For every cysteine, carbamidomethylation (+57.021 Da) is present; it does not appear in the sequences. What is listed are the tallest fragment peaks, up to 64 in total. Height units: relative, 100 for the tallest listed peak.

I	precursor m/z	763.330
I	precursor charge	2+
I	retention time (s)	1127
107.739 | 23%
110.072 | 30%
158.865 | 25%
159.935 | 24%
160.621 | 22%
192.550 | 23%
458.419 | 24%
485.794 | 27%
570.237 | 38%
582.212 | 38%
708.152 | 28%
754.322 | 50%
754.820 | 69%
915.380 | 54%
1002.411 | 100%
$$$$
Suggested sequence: ELSGHSGYLSCCR
Assignment confidence: probable
Also possible: nothing close
Chemical formula: C61H96N20O22S2; Intensity explained: 66%; Bonds covered: 4 of 12; From protein: Uncharacterized protein (ASPBRDRAFT_58241, A0A1L9U9G7); Location: 148-160; Species: Aspergillus brasiliensis; Residues the ladder does not order: E1-G4, G7-L9, S10-R13
Annotated peaks: immonium H at 110.072, y9^2 at 570.237, y4 at 582.212, prec-18^2 at 754.322, prec-17^2 at 754.820, y7 at 915.380, y8 at 1002.411

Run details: The origin of the sample is Aspergillus brasiliensis CBS 101740. Cleavage enzyme: trypsin. Acquisition instrument: Q Exactive HF.